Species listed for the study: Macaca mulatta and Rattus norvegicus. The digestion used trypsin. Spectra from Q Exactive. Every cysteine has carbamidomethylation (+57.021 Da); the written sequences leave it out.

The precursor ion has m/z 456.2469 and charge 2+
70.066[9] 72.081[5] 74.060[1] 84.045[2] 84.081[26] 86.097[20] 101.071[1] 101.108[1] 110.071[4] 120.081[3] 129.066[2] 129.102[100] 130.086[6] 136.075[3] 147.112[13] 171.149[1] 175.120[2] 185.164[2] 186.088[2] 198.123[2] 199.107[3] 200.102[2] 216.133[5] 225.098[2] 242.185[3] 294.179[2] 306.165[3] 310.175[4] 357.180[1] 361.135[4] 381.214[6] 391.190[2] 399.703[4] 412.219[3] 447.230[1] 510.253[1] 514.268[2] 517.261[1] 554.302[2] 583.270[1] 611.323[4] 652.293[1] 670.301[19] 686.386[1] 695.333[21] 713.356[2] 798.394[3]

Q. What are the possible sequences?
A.
- LKSSDAYK (very high)

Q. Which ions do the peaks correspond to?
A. K-NH3 immonium (84.08) | L/I immonium (86.10) | K immonium (101.11) | y1-H2O (129.10) | y1-NH3 (130.09) | Y immonium (136.08) | y1 (147.11) | b2 (242.19) | y2 (310.18) | internal SSDA (361.14) | y3 (381.21) | y7-NH3++ (391.19) | y7++ (399.70) | y5 (583.27) | y6-H2O (652.29) | y6 (670.30) | y7 (798.39)

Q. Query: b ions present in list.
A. b2.

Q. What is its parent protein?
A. Synaptosomal-associated protein 25 (SNAP25, P60877, Macaca mulatta), residues 95 to 102 (shared; other genes: 1).